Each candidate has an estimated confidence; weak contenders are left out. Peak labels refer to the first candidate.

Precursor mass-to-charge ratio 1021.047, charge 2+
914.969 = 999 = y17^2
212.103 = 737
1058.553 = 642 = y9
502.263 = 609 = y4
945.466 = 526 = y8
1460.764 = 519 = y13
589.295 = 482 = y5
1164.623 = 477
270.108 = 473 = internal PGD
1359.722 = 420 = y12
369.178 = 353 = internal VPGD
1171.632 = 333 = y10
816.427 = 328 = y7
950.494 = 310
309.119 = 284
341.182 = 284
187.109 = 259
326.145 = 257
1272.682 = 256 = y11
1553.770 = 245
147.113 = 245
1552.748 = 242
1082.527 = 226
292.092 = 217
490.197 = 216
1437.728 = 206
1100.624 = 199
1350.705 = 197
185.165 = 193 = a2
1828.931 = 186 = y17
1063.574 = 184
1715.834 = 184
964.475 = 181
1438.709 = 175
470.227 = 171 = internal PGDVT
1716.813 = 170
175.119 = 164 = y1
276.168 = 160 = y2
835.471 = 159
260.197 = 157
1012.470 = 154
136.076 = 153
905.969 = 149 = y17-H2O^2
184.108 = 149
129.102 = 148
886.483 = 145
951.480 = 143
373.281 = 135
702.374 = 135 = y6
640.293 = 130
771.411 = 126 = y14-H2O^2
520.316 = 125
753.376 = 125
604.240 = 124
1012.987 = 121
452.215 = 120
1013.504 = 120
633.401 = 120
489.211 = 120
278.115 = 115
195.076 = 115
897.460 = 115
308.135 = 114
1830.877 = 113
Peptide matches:
- LVPGDVTSTLLENLSPETR (near certain, 99%)
PTMs: none
Chemical formula: C88H149N23O32
Calculated monoisotopic mass: 2040.0739 Da
Intensity explained: 46%
Source protein: Collagen alpha-1(XII) chain (col12a1b, A0A8M6YUY1)
Measured neutral mass: 2040.079 Da
Residues the ladder does not order: L1-V2, P3-V6, P16-E17
Apparently also in the isolation window: NPNYDSWTIDSDIM[+15.9949]LIK/2 at m/z 1020.98, with 147.113: y1 | 212.103: b2 | 260.197: y2 | 326.145: b3 | 373.281: y3 | 489.211: b4 | 520.316: y4 | 604.240: b5 | 633.401: y5 | 950.494: y8 | 1063.574: y9 | 1164.623: y10 | 1350.705: y11 | 1437.728: y12 | 1715.834: y14

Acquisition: The sample is from Danio rerio. Sample conditions: material: gastrointestinal tract. The digesting enzyme was trypsin. MS2 spectra: HCD, acquired on Q Exactive HF.